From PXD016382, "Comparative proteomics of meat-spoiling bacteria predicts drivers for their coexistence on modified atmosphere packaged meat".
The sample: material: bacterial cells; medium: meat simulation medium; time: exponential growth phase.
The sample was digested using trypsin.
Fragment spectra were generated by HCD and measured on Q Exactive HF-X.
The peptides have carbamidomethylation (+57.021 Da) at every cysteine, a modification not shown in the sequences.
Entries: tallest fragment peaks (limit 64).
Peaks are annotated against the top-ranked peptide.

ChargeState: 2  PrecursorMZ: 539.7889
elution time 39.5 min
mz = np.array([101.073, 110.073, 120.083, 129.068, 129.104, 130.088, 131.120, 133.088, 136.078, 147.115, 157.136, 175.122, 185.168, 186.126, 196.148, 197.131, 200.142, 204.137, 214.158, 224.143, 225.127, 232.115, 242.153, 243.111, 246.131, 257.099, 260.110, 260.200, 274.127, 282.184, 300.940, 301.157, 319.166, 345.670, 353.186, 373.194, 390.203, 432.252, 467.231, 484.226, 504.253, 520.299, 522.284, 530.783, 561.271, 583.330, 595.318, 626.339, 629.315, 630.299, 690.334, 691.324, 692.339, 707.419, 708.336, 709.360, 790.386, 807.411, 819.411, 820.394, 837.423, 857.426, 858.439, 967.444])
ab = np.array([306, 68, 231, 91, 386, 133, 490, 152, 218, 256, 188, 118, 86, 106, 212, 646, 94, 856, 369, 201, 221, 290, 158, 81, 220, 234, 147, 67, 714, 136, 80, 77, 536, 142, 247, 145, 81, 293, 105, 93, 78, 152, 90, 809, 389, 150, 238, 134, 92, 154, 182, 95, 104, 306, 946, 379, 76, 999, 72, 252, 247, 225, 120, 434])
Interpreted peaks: 147.115 is y1, 204.137 is y2, 319.166 is y3, 432.252 is y4, 595.318 is y5, 709.360 is y6, 837.423 is y7, 242.153 is b2, 129.104 is y1-18, 130.088 is y1-17, 186.126 is y2-18, 301.157 is y3-18, 692.339 is y6-17, 819.411 is y7-18, 820.394 is y7-17, 224.143 is b2-18, 225.127 is b2-17, 353.186 is b3-17, 467.231 is b4-17, 629.315 is b5-18, 630.299 is b5-17, 857.426 is b7-18, 101.073 is a1, 214.158 is a2, 530.783 is precursor-18^2+, 243.111 is int. QN, 136.078 is Y immonium
Best hit: QLQNYLDGK
Est. probability: 99%
Alternative assignments: none found
Mods: none | Mass error: +16.5 ppm | Explained intensity: 45% | Bond coverage: 7 of 8 | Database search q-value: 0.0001 | Order not shown by the fragments: Q1-L2